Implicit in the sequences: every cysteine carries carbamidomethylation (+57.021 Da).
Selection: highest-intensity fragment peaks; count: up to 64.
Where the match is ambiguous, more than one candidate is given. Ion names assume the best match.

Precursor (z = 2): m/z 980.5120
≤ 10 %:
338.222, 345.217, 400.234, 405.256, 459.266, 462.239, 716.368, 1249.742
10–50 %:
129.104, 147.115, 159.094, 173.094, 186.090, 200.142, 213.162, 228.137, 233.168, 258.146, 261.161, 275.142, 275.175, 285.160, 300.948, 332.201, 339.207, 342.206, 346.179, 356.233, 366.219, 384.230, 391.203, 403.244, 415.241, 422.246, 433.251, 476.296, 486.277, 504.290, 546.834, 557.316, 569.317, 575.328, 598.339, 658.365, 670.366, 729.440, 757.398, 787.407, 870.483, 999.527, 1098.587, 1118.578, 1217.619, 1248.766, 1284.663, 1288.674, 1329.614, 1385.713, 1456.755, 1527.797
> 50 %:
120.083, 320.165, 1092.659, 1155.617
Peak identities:
147.115 y1
275.175 y2
422.246 y3
569.317 y4
670.366 y5
757.398 y6
870.483 y7
999.527 y8
1155.617 y10
1284.663 y11
1385.713 y12
1456.755 y13
1527.797 y14
173.094 b2
320.165 b3
433.251 b4
504.290 b5
575.328 b6
129.104 y1-H2O
258.146 y2-NH3
415.241 b4-H2O
486.277 b5-H2O
557.316 b6-H2O
658.365 b7-H2O
787.407 b8-H2O
405.256 a4
476.296 a5
233.168 internal FL-CO
261.161 internal FL
332.201 internal AFL
342.206 internal VEL
120.083 imm(F)
Best match: TAFLAATEGVELSTFFQK (90%)
Modified residues: none
Calculated monoisotopic mass: 1958.9989 Da
Error: +5.4 ppm
Explained intensity: 61%
Bond coverage: 15 of 17
From protein: TIGR00266 family protein (RAK27_00865, A0AAW9K1D8)
Position in protein: 99-116
Residues the ladder does not order: T1-A2, G9-V10

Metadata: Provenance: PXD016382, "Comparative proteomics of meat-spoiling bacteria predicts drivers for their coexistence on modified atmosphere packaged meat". The protease here was trypsin. Acquisition: HCD on Q Exactive HF-X.